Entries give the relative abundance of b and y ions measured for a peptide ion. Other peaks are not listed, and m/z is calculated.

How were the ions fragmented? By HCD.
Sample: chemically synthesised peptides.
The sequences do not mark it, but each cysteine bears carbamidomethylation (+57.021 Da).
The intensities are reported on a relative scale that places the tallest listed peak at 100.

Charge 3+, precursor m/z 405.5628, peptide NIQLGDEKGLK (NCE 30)
147.113 100% <y1>
159.113 14% <y3++>
228.134 21% <b2>
260.197 20% <y2>
287.682 27% <y5++>
317.218 39% <y3>
345.195 11% <y6++>
373.706 48% <y7++>
430.248 31% <y8++>
445.313 18% <y4>
494.277 5% <y9++>
574.356 22% <y5>
689.383 13% <y6>
746.404 80% <y7>
859.488 17% <y8>

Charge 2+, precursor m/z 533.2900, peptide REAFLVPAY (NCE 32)
182.081 13% <y1>
253.118 9% <y2>
286.151 1% <b2>
309.174 1% <b5++>
350.171 56% <y3>
357.188 1% <b3>
358.708 1% <b6++>
407.235 1% <b7++>
449.239 1% <y4>
504.257 6% <b4>
617.341 40% <b5>
716.409 100% <b6>
813.462 1% <b7>
884.499 10% <b8>

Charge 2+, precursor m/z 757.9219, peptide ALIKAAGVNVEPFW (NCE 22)
185.128 1% <b2>
205.097 7% <y1>
298.213 1% <b3>
352.166 8% <y2>
419.761 1% <b9++>
426.307 1% <b4>
449.218 100% <y3>
469.295 4% <b10++>
497.345 2% <b5>
533.816 6% <b11++>
568.382 7% <b6>
578.261 10% <y4>
582.343 5% <b12++>
609.319 1% <y11++>
625.403 2% <b7>
655.877 3% <b13++>
665.861 1% <y12++>
677.329 1% <y5>
724.472 17% <b8>
791.372 7% <y6>
838.515 4% <b9>
890.441 1% <y7>
937.583 9% <b10>
947.462 2% <y8>
1018.499 1% <y9>
1066.625 57% <b11>
1089.536 1% <y10>
1163.678 1% <b12>
1217.631 1% <y11>
1310.747 3% <b13>
1330.715 1% <y12>

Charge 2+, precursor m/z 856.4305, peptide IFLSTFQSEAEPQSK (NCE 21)
147.113 3% <y1>
234.145 8% <y2>
261.160 42% <b2>
362.203 2% <y3>
374.244 19% <b3>
459.256 100% <y4>
461.276 9% <b4>
502.238 1% <y9++>
562.324 5% <b5>
575.772 1% <y10++>
588.299 16% <y5>
626.296 2% <y11++>
659.336 14% <y6>
669.812 4% <y12++>
709.392 7% <b6>
726.354 32% <y13++>
788.378 10% <y7>
799.888 8% <y14++>
837.451 11% <b7>
875.411 31% <y8>
924.483 3% <b8>
1003.469 24% <y9>
1053.525 5% <b9>
1124.562 7% <b10>
1150.537 22% <y10>
1251.585 14% <y11>
1253.605 27% <b11>
1338.617 27% <y12>
1350.658 1% <b12>
1451.701 10% <y13>
1478.716 2% <b13>
1565.748 1% <b14>
1598.770 1% <y14>

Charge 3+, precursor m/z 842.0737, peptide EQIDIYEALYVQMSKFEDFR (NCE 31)
175.119 8% <y1>
258.108 77% <b2>
322.187 100% <y2>
371.193 6% <b3>
437.214 8% <y3>
486.219 12% <b4>
530.250 4% <y8++>
566.257 6% <y4>
594.279 7% <y9++>
599.304 4% <b5>
643.814 10% <y10++>
713.325 15% <y5>
725.345 24% <y11++>
781.887 16% <y12++>
817.406 31% <y13++>
841.420 17% <y6>
881.927 31% <y14++>
928.452 25% <y7>
962.447 5% <b8>
963.459 80% <y15++>
1020.001 21% <y16++>
1044.503 5% <b17++>
1059.493 22% <y8>
1077.514 48% <y17++>
1134.056 27% <y18++>
1187.551 42% <y9>
1286.620 30% <y10>
1449.683 29% <y11>
1562.767 10% <y12>
1633.804 7% <y13>

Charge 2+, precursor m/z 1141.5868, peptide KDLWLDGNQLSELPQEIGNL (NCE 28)
132.102 1% <y1>
244.129 3% <b2>
246.145 4% <y2>
303.166 5% <y3>
357.213 8% <b3>
416.250 10% <y4>
543.293 10% <b4>
545.293 5% <y5>
592.309 1% <b10++>
656.377 25% <b5>
673.352 2% <y6>
700.346 3% <b12++>
756.888 4% <b13++>
770.404 100% <y7>
771.404 26% <b6>
805.415 2% <b14++>
828.425 3% <b7>
869.444 4% <b15++>
883.488 16% <y8>
933.965 25% <b16++>
942.468 4% <b8>
990.507 9% <b17++>
1012.531 2% <y9>
1019.018 3% <b18++>
1070.526 5% <b9>
1076.039 3% <b19++>
1099.563 3% <y10>
1183.611 13% <b10>
1270.643 4% <b11>
1340.706 1% <y12>
1399.685 8% <b12>
1512.769 19% <b13>

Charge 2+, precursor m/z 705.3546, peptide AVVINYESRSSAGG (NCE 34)
133.061 6% <y2>
171.113 94% <b2>
204.098 4% <y3>
270.181 69% <b3>
291.130 1% <y4>
378.162 1% <y5>
383.265 4% <b4>
457.204 1% <y9++>
497.308 1% <b5>
534.263 6% <y6>
621.295 36% <y7>
660.372 1% <b6>
750.338 33% <y8>
913.401 44% <y9>
1027.444 100% <y10>
1032.547 2% <b9>
1119.579 2% <b10>
1140.528 57% <y11>
1206.611 2% <b11>
1239.596 22% <y12>

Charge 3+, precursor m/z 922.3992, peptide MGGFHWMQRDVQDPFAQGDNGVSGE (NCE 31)
148.060 52% <y1>
205.082 41% <y2>
292.114 46% <y3>
391.182 3% <y4>
448.204 3% <y5>
530.218 26% <b5>
562.247 2% <y6>
623.766 14% <b10++>
673.300 11% <b11++>
716.297 15% <b6>
734.295 6% <y8>
737.329 21% <b12++>
794.843 100% <b13++>
843.369 25% <b14++>
862.354 6% <y9>
916.903 39% <b15++>
952.422 49% <b16++>
1016.451 34% <b17++>
1044.962 7% <b18++>
1102.475 14% <b19++>
1131.498 2% <b9>
1159.497 8% <b20++>
1188.008 36% <b21++>
1237.542 12% <b22++>
1246.524 7% <b10>
1345.593 8% <b11>
1473.651 7% <b12>
1588.678 16% <b13>

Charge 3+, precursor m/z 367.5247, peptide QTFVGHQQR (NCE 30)
175.119 25% <y1>
230.114 2% <b2>
284.651 65% <y4++>
303.178 26% <y2>
313.162 99% <y5++>
362.696 54% <y6++>
431.236 100% <y3>
436.230 18% <y7++>
568.295 17% <y4>
625.316 83% <y5>
724.385 15% <y6>

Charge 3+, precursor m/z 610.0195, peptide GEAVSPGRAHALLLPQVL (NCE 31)
132.102 13% <y1>
187.071 7% <b2>
231.170 22% <y2>
258.108 9% <b3>
357.177 3% <b4>
444.209 3% <b5>
456.282 4% <y4>
481.744 3% <b10++>
517.262 15% <b11++>
573.804 41% <b12++>
630.346 97% <b13++>
686.888 100% <b14++>
735.415 7% <b15++>
736.441 3% <y14++>
754.384 2% <b8>
799.444 29% <b16++>
825.421 1% <b9>
848.978 2% <b17++>
962.480 3% <b10>
1033.517 2% <b11>
1146.601 3% <b12>
1259.686 4% <b13>
1372.770 13% <b14>

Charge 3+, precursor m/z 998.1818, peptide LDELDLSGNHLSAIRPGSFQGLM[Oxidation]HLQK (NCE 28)
147.113 15% <y1>
229.118 71% <b2>
275.171 21% <y2>
358.161 100% <b3>
388.255 27% <y3>
471.245 19% <b4>
525.314 15% <y4>
586.272 44% <b5>
672.350 10% <y5>
786.388 12% <b7>
817.928 19% <b15++>
849.959 10% <y15++>
893.475 28% <y16++>
950.017 10% <y17++>
1018.547 18% <y18++>
1075.568 13% <y19++>
1076.045 20% <b20++>
1094.511 18% <b10>
1104.079 32% <y20++>
1104.556 52% <b21++>
1147.595 59% <y21++>
1204.137 32% <y22++>
1204.614 34% <y10>
1207.595 11% <b11>
1261.650 38% <y23++>
1303.145 13% <b24++>
1358.688 16% <y12>

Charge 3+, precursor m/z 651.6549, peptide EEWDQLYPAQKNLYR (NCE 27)
175.119 3% <y1>
259.092 11% <b2>
338.182 2% <y2>
347.206 2% <y5++>
411.235 2% <y6++>
446.754 6% <y7++>
495.280 100% <y8++>
560.199 1% <b4>
565.309 9% <y4>
576.812 76% <y9++>
633.354 39% <y10++>
688.257 1% <b5>
693.404 5% <y5>
697.383 28% <y11++>
754.896 64% <y12++>
801.341 2% <b6>
821.463 4% <y6>
847.936 52% <y13++>
892.500 4% <y7>
912.457 4% <y14++>
989.553 35% <y8>
1152.616 7% <y9>
1265.700 2% <y10>

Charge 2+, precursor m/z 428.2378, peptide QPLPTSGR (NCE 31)
175.119 5% <y1>
226.119 1% <b2>
232.140 4% <y2>
259.140 57% <y5++>
315.682 1% <y6++>
319.172 16% <y3>
339.203 3% <b3>
420.220 27% <y4>
517.273 100% <y5>
630.357 47% <y6>
681.357 2% <b7>
727.410 4% <y7>

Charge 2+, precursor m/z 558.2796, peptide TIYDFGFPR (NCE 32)
175.119 2% <y1>
215.139 23% <b2>
272.172 6% <y2>
312.169 1% <y5++>
378.202 1% <b3>
419.240 2% <y3>
451.214 1% <y7++>
476.262 13% <y4>
493.229 1% <b4>
507.756 1% <y8++>
623.330 42% <y5>
738.357 25% <y6>
901.420 100% <y7>
1014.504 1% <y8>